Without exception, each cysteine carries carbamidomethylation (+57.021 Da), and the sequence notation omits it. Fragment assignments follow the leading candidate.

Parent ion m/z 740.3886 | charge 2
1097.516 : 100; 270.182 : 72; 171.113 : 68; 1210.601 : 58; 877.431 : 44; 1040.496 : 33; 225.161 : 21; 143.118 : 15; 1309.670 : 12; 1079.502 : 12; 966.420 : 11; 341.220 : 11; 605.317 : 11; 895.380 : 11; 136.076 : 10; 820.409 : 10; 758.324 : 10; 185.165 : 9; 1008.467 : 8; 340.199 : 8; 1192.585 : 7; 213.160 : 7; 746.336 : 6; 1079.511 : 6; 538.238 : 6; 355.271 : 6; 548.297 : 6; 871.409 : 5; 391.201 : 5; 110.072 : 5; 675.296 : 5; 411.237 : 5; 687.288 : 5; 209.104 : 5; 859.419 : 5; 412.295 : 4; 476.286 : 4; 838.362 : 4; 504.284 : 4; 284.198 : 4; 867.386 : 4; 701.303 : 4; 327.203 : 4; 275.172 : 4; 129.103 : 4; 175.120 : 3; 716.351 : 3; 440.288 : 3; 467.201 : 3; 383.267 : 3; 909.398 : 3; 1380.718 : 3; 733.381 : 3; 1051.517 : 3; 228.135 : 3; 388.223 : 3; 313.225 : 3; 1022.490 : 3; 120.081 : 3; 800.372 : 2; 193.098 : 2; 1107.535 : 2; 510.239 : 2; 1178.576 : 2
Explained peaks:
mz,ion
340.199,y3 +HAL
411.237,y4 +A
548.297,y5 +H
605.317,y6 +G
733.381,y7 +Q
820.409,y8 +S
877.431,y9 +G
1040.496,y10 +Y
1097.516,y11 +G
1210.601,y12 +L
1309.670,y13 +V
1380.718,y14 +A
171.113,b2 +VA
270.182,b3 +V
383.267,b4 +L
440.288,b5 +G
716.351,y7-NH3
859.419,y9-H2O
1022.490,y10-H2O
1079.502,y11-H2O
1192.585,y12-H2O
143.118,a2
355.271,a4
412.295,a5
185.165,int. VL-CO
209.104,int. HA
213.160,int. VL
284.198,int. AVL
341.220,int. AVLG
391.201,int. LGYG
110.072,immonium H
136.076,immonium Y
Top candidate: VAVLGYGSQGHAHAL, firm
Calculated monoisotopic mass: 1478.7630 Da
Explained intensity: 77%
Backbone bonds with an ion: 12 of 14
Peptide ends: one end was not made by the enzyme
Order not shown by the fragments: H13-L15

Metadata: organism=Streptomyces rimosus subsp. rimosus. The sample: material: cells. The sample was digested using trypsin. Data acquired on Q Exactive HF. The peak lists were processed by MaxQuant, which moves fragments of known charge to their 1+ m/z.